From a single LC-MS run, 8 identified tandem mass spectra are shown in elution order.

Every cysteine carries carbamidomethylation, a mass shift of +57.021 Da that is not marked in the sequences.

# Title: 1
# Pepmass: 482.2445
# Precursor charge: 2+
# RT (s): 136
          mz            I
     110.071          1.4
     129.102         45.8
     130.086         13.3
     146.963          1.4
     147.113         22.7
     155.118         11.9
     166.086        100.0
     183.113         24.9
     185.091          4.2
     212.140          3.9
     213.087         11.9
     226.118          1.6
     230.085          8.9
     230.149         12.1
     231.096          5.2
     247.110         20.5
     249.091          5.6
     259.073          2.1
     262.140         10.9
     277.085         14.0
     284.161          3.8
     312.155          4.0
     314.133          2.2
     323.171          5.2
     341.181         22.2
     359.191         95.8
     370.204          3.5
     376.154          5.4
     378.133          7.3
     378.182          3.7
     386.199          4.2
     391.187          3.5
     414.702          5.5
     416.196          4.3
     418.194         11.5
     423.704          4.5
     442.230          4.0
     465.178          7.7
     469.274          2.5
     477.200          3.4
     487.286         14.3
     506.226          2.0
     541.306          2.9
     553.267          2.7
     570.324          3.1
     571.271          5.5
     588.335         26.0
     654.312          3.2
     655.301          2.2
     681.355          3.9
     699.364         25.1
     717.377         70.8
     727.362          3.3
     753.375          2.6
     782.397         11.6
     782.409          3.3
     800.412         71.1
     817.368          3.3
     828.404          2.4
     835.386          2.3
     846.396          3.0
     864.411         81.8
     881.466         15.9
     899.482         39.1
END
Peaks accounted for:
y1	147.11
y2	262.14
y3	359.19
y4	487.29
y5	588.34
y6	717.38
y7	864.41
b2	247.11
b3	376.15
b4	477.20
b7	817.37
y1-H2O	129.10
y1-NH3	130.09
y3-H2O	341.18
y4-H2O	469.27
y5-H2O	570.32
y6-H2O	699.36
y7-CH4SO	800.41
y7-H2O	846.40
y7-H2O^2	423.70
b2-CH4SO	183.11
b3-CH4SO	312.16
b7-CH4SO	753.38
internal PD-CO	185.09
internal TK-H2O	212.14
internal PD	213.09
internal TK	230.15
internal ET	231.10
internal M(ox)E-CO	249.09
internal M(ox)E-H2O	259.07
internal M(ox)E	277.09
internal M(ox)ET	378.13
internal TKPD	442.23
internal M(ox)ETK	506.23
Putative peptide: VM(ox)ETKPDK
Assignment confidence: 0.99
Modified residues: oxidation on M2

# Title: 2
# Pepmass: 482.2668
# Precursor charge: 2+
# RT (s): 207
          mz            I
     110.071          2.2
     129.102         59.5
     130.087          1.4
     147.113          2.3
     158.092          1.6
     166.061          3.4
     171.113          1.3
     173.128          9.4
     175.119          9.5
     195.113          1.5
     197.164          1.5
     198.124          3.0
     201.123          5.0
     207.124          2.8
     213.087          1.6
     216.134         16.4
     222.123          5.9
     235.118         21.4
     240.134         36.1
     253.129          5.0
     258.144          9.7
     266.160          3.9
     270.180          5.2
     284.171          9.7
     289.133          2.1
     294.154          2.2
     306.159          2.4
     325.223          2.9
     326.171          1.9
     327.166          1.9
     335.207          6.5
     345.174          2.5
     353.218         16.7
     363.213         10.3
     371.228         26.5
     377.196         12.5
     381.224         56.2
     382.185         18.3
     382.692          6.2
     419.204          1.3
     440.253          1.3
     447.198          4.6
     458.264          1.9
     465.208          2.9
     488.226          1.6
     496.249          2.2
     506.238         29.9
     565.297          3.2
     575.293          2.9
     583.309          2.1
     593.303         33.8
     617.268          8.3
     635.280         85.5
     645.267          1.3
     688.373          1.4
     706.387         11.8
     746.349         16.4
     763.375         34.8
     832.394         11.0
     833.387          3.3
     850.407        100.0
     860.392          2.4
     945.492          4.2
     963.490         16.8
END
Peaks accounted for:
y1	147.11
y2	284.17
y3	381.22
y4	496.25
y5	593.30
y6	706.39
b2	258.14
b3	371.23
b5	583.31
y1-H2O	129.10
y1-NH3	130.09
y2-H2O	266.16
y3-H2O	363.21
y5-H2O	575.29
y6-H2O	688.37
b2-H2O	240.13
b3-H2O	353.22
b5-H2O	565.30
internal IPD	326.17
internal PDPH	447.20
immonium H	110.07
Putative peptide: EKIPDPHK
Assignment confidence: 0.99
Modified residues: none

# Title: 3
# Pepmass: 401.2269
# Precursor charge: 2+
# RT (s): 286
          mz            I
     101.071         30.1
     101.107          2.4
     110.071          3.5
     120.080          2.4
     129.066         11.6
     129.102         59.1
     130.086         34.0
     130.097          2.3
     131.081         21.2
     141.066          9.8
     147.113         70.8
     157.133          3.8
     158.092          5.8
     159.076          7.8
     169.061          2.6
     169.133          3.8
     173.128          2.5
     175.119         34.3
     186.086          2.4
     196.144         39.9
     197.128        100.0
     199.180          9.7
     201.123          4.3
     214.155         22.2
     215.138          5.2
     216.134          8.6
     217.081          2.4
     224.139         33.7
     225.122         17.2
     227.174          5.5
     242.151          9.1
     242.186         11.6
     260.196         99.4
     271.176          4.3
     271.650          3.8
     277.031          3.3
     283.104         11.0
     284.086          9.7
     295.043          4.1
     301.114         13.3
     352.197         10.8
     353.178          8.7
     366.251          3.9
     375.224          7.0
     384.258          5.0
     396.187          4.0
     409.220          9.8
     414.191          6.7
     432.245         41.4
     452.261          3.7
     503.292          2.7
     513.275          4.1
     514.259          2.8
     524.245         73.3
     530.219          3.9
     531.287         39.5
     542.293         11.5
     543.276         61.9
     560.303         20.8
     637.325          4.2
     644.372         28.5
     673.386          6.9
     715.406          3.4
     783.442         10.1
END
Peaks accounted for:
y1	147.11
y2	260.20
y3	375.22
y4	432.25
y5	560.30
y6	673.39
b2	242.15
y1-H2O	129.10
y1-NH3	130.09
y2-H2O	242.19
y5-H2O	542.29
y5-NH3	543.28
y5-H2O^2	271.65
b2-H2O	224.14
b2-NH3	225.12
b3-H2O	352.20
b3-NH3	353.18
b4-H2O	409.22
b5-H2O	524.25
b6-H2O	637.33
a1	101.07
a2	214.16
internal QG-CO	158.09
internal QG	186.09
internal QGD	301.11
immonium K	101.11
Putative peptide: QLQGDLK
Assignment confidence: 0.99
Modified residues: none

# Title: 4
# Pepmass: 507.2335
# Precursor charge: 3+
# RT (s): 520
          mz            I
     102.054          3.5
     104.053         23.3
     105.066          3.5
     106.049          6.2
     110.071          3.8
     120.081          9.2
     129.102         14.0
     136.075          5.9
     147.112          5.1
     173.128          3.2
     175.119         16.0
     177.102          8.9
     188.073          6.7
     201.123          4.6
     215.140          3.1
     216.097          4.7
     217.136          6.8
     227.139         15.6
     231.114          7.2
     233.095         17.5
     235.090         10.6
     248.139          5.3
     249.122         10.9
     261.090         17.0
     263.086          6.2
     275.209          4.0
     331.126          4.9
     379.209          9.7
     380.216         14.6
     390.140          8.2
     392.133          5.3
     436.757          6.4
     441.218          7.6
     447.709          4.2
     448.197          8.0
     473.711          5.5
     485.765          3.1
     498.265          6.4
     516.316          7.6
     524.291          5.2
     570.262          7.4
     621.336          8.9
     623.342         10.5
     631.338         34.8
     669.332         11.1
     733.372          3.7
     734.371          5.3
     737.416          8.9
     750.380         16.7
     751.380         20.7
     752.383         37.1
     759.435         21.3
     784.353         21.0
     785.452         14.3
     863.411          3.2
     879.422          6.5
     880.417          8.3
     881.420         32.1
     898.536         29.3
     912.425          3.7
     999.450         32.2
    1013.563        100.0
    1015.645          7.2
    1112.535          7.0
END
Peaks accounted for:
y1	175.12
y3	441.22
y4	570.26
y5	669.33
y6	784.35
y7	912.43
y8	999.45
y9	1112.54
y7-H2O^2	447.71
y7-NH3^2	448.20
a1	102.05
a2	249.12
internal SQD	331.13
immonium M	104.05
immonium H	110.07
immonium F	120.08
Putative peptide: EFMLSQDVEHER
Assignment confidence: 0.99
Modified residues: none

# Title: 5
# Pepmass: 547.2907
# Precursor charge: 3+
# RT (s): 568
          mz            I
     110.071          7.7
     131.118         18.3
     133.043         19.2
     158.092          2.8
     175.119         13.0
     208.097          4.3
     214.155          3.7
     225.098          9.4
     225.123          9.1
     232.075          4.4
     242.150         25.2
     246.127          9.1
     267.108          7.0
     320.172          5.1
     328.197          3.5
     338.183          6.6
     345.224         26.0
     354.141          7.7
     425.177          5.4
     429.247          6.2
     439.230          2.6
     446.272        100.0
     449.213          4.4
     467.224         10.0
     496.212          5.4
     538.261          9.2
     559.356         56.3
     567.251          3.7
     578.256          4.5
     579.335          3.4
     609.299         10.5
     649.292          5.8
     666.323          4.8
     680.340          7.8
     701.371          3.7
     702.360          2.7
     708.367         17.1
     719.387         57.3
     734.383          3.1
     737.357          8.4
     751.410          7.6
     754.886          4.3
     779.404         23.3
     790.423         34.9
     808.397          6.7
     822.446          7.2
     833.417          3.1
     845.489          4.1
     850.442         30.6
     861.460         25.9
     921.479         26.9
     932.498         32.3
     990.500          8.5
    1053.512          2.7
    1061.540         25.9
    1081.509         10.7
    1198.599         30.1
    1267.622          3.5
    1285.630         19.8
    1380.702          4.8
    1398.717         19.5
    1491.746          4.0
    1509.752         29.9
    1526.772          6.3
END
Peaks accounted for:
y1	175.12
y3	345.22
y4	446.27
y5	559.36
y6	719.39
y7	790.42
y8	861.46
y9	932.50
y10	1061.54
y11	1198.60
y12	1285.63
y13	1398.72
y14	1526.77
b2	242.15
b6	708.37
b7	779.40
b8	850.44
b9	921.48
b10	1081.51
y1-NH3	158.09
y3-NH3	328.20
y4-NH3	429.25
y6-H2O	701.37
y6-NH3	702.36
y12-H2O	1267.62
y13-H2O	1380.70
y14-NH3	1509.75
y14-H2O^2	754.89
b2-NH3	225.12
b8-NH3	833.42
a2	214.16
a7	751.41
a8	822.45
a10	1053.51
internal SH	225.10
internal AC	232.08
internal HE	267.11
internal ISH-H2O	320.17
internal ISH	338.18
internal SHE	354.14
internal SHEA	425.18
internal ISHE	467.22
immonium H	110.07
immonium C(cam)	133.04
Putative peptide: LQISHEAAACITGLR
Assignment confidence: 0.99
Modified residues: only the fixed ones

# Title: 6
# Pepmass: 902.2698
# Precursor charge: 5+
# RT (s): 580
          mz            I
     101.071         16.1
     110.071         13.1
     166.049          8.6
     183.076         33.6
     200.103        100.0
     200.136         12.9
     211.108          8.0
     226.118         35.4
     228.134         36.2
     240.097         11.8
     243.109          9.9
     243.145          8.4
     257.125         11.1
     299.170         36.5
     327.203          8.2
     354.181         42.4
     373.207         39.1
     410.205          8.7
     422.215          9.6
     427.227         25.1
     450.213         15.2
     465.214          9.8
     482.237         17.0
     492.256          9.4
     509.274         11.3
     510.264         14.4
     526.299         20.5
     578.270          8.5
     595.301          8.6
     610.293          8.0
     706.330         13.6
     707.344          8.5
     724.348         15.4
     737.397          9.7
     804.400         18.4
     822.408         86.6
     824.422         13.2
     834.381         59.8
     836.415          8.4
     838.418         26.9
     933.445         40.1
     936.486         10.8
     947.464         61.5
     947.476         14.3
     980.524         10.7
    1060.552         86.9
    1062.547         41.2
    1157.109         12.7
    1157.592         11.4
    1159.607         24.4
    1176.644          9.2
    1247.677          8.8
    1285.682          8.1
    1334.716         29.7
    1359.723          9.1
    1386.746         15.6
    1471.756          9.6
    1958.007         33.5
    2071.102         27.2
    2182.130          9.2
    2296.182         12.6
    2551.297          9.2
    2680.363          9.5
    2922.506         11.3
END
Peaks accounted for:
y3	373.21
y4	510.26
y7	822.41
y10	1176.64
y11	1247.68
y12	1334.72
y13	1471.76
y18	1958.01
y19	2071.10
y21^2	1157.11
y26	2922.51
b2	200.10
b3	299.17
b4	427.23
b5	526.30
y4-H2O	492.26
y6-H2O	707.34
y6-H2O^2	354.18
y7-H2O	804.40
y8-NH3	933.45
y10-NH3	1159.61
y20-NH3	2182.13
y21-NH3	2296.18
y23-H2O	2551.30
y24-NH3	2680.36
b2-NH3	183.08
b4-NH3	410.21
b5-NH3	509.27
internal PQ	226.12
internal QV	228.13
internal QN	243.11
internal QQ	257.13
internal VQV	327.20
internal PQQQ	482.24
internal PQQSH	578.27
internal PQQQQ	610.29
internal PQQSHQ	706.33
immonium Q	101.07
immonium H	110.07
Putative peptide: AQVQVPQQSHQQILPQQQQNQLSIAQSHSALLQPSQHPEK
Assignment confidence: 0.90
Modified residues: none

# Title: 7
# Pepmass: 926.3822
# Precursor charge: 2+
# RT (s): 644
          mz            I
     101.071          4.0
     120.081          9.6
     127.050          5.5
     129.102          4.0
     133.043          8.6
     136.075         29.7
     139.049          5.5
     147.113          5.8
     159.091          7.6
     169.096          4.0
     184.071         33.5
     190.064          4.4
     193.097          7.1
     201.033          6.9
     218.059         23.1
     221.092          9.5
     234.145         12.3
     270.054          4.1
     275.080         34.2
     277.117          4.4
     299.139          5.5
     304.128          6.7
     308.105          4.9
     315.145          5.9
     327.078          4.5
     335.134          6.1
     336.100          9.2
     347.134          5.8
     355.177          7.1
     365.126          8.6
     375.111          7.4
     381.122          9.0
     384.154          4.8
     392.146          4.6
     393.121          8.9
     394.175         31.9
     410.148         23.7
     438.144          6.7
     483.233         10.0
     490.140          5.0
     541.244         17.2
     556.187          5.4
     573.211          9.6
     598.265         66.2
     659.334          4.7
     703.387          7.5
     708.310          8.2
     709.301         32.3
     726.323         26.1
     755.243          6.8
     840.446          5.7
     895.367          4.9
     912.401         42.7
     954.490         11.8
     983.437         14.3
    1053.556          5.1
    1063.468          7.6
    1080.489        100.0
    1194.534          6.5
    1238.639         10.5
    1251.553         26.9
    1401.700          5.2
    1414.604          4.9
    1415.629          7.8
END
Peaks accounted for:
y1	147.11
y2	234.15
y3	394.18
y4	541.24
y5	598.27
y6	726.32
y7	912.40
y8	983.44
y9	1080.49
y10	1194.53
y11	1251.55
b2	218.06
b3	275.08
b4	438.14
y1-H2O	129.10
y6-H2O	708.31
y6-NH3	709.30
y7-NH3	895.37
y9-NH3	1063.47
b7-NH3	755.24
a2	190.06
a4	410.15
internal PA	169.10
internal GY-CO	193.10
internal GY	221.09
internal FC	308.11
internal WQ	315.15
internal YGN	335.13
internal PAW	355.18
internal GFC	365.13
internal CGY	381.12
internal GYY	384.15
internal PAWQ	483.23
immonium Q	101.07
immonium F	120.08
immonium C(cam)	133.04
immonium Y	136.08
immonium W	159.09
Putative peptide: GCGYYGNPAWQGFCSK
Assignment confidence: 0.99
Modified residues: only the fixed ones

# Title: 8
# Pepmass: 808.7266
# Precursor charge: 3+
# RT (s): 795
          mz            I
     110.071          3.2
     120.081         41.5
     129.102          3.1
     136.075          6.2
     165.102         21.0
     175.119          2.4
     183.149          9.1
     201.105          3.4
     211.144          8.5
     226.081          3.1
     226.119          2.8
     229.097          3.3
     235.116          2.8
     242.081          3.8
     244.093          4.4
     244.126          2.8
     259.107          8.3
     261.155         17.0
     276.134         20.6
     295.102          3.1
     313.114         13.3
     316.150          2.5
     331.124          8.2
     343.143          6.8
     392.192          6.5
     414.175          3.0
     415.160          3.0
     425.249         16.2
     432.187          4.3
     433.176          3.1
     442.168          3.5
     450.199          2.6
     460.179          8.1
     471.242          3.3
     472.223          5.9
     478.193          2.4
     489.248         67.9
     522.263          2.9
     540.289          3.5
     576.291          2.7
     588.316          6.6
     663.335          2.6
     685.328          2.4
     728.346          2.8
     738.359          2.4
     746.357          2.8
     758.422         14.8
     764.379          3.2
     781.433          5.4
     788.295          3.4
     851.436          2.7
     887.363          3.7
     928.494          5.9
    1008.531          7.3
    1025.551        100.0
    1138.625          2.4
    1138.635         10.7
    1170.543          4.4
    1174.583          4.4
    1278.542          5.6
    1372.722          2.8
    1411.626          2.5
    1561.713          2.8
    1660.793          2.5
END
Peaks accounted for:
y2	261.16
y3	392.19
y4	489.25
y5	588.32
y7	758.42
b2	276.13
y1-H2O	129.10
y2-NH3	244.13
y4-NH3	472.22
b2-NH3	259.11
internal PMN	343.14
immonium H	110.07
immonium F	120.08
immonium Y	136.08
Putative peptide: FQYDIVGHSGDGYNIGLVPMNK
Assignment confidence: 0.90
Modified residues: none
Probable co-eluting peptide: ENSFLPFQIDHIR (2+), giving y1 175.12, b2 244.09, b3 331.12, b4 478.19, y4 540.29, y6 781.43, y7 928.49, y8 1025.55, y9 1138.64

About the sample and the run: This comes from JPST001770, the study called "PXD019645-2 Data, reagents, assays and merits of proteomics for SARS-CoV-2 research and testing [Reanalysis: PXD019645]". Protease: trypsin. Which instrument? Orbitrap Fusion Lumos.